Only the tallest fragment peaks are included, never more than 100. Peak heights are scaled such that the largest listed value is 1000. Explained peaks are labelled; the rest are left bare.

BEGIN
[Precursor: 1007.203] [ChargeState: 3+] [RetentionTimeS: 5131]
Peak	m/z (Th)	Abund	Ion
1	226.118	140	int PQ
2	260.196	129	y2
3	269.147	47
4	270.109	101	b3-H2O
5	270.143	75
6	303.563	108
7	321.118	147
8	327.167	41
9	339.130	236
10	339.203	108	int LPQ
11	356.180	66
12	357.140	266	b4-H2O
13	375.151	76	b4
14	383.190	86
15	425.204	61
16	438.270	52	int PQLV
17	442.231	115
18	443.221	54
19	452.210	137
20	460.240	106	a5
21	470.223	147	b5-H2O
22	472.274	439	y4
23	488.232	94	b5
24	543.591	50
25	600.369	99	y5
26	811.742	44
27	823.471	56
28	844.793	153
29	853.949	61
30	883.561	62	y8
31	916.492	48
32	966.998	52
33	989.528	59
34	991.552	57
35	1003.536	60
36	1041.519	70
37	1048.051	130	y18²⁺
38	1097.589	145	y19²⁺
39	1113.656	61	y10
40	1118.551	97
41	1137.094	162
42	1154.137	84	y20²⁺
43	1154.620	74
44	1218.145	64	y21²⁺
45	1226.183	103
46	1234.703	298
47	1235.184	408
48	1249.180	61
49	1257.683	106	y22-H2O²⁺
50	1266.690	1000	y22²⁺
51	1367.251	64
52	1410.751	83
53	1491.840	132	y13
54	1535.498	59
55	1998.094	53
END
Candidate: EASSLPQLVEM[+15.9949]IVDHQIETGLLKPDLK
How sure: very likely, 90%
Also possible: -
Calculated mass: 3018.5947 Da
Backbone bonds with an ion: 12 of 26
From protein: Electrogenic sodium bicarbonate cotransporter 1 (SLC4A4, Q9GL77)
Location: 175-201
Residues whose order the peaks leave open: E1-S4, E10-D14, H15-I17, E18-T19, G20-L22, P24-D25, L26-K27

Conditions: Sample species: Bos taurus. The proteins had been digested by trypsin. Which instrument? Q Exactive HF.